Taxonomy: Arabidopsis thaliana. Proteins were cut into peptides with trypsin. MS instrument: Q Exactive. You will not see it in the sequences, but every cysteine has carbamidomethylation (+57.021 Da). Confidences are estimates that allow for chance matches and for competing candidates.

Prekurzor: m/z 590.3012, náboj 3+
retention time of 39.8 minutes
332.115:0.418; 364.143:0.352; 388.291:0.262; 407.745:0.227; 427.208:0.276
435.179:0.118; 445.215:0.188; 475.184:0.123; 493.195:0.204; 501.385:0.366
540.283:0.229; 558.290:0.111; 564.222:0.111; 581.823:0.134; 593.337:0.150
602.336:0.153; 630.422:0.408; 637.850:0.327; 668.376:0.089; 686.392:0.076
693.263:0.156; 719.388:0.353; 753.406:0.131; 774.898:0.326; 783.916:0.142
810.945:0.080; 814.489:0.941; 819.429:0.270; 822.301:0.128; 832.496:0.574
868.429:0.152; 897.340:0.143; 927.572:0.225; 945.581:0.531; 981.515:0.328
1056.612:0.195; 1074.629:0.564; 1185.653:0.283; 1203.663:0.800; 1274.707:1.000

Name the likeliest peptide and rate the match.
MAEYAEELW[+15.9949]ELLKK
Probability correct: 0.90
Runners-up: none

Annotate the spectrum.
388.291: y(3)
407.745: y(6)-H2O^2
493.195: internal-EYAE
501.385: y(4)
593.337: y(9)-H2O^2
602.336: y(9)^2
630.422: y(5)
637.850: y(10)^2
719.388: y(11)^2
774.898: y(12)-H2O^2
783.916: y(12)^2
814.489: y(6)-H2O
819.429: y(13)^2
832.496: y(6)
927.572: y(7)-H2O
945.581: y(7)
1056.612: y(8)-H2O
1074.629: y(8)
1185.653: y(9)-H2O
1203.663: y(9)
1274.707: y(10)

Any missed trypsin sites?
It contains 1, located after K13.

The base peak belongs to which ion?
Ion: y(10). m/z: 1274.707. Corresponds to the last 10 residues (AEELWELLKK), charge 1+.

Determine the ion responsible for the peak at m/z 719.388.
The signal at m/z 719.388 is annotated y(11)^2: the last 11 residues (YAEELWELLKK), charge 2+.